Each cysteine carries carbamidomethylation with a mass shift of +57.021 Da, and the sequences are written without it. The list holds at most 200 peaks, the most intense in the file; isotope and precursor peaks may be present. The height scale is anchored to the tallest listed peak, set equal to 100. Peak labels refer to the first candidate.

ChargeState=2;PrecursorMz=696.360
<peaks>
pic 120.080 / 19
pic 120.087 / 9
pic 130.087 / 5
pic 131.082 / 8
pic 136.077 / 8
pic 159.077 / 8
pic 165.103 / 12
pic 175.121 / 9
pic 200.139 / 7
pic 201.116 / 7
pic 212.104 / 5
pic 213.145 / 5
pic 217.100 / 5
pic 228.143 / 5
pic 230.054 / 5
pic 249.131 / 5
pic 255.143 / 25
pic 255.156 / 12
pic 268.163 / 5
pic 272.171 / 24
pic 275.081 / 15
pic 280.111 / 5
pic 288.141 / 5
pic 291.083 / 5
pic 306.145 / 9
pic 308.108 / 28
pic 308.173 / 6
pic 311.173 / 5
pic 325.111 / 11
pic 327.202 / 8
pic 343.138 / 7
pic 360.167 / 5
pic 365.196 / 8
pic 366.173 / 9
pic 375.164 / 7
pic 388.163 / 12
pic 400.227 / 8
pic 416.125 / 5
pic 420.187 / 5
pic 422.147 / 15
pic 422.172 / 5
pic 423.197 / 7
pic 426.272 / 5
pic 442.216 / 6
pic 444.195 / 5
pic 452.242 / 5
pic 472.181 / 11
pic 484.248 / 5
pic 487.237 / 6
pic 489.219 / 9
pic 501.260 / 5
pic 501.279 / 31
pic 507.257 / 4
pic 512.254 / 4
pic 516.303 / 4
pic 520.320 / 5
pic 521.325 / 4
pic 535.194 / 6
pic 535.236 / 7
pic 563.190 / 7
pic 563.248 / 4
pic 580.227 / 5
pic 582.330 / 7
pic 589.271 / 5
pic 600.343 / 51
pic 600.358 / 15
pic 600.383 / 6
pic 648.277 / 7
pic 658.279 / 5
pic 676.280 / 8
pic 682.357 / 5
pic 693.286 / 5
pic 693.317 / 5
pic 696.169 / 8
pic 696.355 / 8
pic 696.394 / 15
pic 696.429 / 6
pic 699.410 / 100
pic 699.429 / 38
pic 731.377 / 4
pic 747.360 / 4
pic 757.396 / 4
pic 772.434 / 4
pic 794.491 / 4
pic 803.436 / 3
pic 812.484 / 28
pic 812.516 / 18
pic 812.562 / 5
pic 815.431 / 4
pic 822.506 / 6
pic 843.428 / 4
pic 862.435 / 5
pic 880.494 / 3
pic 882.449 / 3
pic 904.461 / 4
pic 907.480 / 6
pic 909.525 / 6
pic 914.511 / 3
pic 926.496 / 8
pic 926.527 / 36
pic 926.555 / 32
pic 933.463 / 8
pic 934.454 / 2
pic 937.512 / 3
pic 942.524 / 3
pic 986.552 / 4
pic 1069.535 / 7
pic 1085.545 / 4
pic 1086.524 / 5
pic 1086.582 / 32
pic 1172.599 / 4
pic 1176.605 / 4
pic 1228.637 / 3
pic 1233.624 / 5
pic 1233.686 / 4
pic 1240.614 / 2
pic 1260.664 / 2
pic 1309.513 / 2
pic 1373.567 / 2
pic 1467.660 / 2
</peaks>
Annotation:
m/z 120.080: Imm-F
m/z 131.082: a2
m/z 159.077: b2
m/z 175.121: y1
m/z 255.143: y2-NH3
m/z 272.171: y2
m/z 275.081: int. CN
m/z 280.111: int. FC-CO
m/z 306.145: b3
m/z 308.108: int. FC
m/z 327.202: int. NIV
m/z 388.163: int. CNI
m/z 400.227: y3
m/z 422.147: int. FCN
m/z 426.272: int. NIVV
m/z 484.248: y4-NH3
m/z 487.237: int. CNIV
m/z 501.279: y4
m/z 535.236: int. FCNI
m/z 563.190: b5-NH3
m/z 580.227: b5
m/z 582.330: y5-H2O
m/z 600.343: y5
m/z 676.280: b6-NH3
m/z 693.317: b6
m/z 696.355: prec++
m/z 699.410: y6
m/z 794.491: y7-H2O
m/z 812.484: y7
m/z 909.525: y8-NH3
m/z 926.555: y8
m/z 1069.535: y9-NH3
m/z 1086.582: y9
m/z 1233.624: y10
Leading candidate: SAFCNIVVTQPR (prob. 99%)
PTMs: only the fixed ones
Formula: C60H98N18O18S
Calculated mass: 1390.7027 Da
Cleavages seen: 10 of 11
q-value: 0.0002
From protein: ATP-dependent RNA helicase TDRD9 (Tdrd9, Q14BI7)
Position in protein: 179-190
Species: Mus musculus
Precursor neutral mass: 1390.705 Da
Residues whose order the peaks leave open: S1-A2

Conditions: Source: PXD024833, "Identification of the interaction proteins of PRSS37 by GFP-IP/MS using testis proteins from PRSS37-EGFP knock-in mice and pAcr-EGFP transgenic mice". The sample is from Mus musculus. Experimental condition: material: testis; genotype: PRSS37-EGFP knock-in heterozygous; extract: anti-GFP immunoprecipitation. enzyme=trypsin. Run on TripleTOF 5600.